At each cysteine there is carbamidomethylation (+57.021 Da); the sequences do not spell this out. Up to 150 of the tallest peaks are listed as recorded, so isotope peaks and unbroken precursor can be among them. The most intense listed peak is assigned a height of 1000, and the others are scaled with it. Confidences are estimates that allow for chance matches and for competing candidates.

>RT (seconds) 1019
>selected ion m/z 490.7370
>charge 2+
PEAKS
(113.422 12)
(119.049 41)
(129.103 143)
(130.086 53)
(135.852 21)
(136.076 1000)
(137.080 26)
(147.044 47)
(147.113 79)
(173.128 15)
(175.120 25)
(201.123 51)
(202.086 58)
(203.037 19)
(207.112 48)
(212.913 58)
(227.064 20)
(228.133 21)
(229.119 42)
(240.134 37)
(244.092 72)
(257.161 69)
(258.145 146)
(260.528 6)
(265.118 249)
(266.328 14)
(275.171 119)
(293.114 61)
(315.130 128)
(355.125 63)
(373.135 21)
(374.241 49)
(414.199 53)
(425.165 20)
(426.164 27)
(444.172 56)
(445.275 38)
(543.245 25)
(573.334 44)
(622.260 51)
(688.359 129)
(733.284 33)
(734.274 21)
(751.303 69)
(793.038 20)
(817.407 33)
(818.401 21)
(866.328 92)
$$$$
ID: YEDQAVQK
How sure: confident, 99%
Other contenders: nothing close
Modified residues: none | Calculated mass: 979.4611 Da | Mass error: -1.7 ppm | Share of listed intensity explained: 75% | Backbone bonds with an ion: 7 of 7 | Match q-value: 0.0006 | Taxon: Acinetobacter junii | Neutral mass: 979.459 Da
Fragment annotation: {"129.103": "y1-H2O", "130.086": "y1-NH3", "136.076": "immonium Y", "137.080": "immonium Y isotope", "147.113": "y1", "228.133": "VQ internal", "244.092": "DQ internal", "257.161": "y2-H2O", "258.145": "y2-NH3", "265.118": "a2", "275.171": "y2", "293.114": "b2", "315.130": "DQA internal", "355.125": "EDQ-H2O internal", "373.135": "EDQ internal", "374.241": "y3", "414.199": "DQAV internal", "444.172": "EDQA internal", "445.275": "y4", "573.334": "y5", "688.359": "y6", "817.407": "y7"}

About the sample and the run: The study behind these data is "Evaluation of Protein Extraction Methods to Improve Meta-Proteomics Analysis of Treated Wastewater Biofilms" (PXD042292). Protease: trypsin. Mass spectrometer used: Q Exactive HF.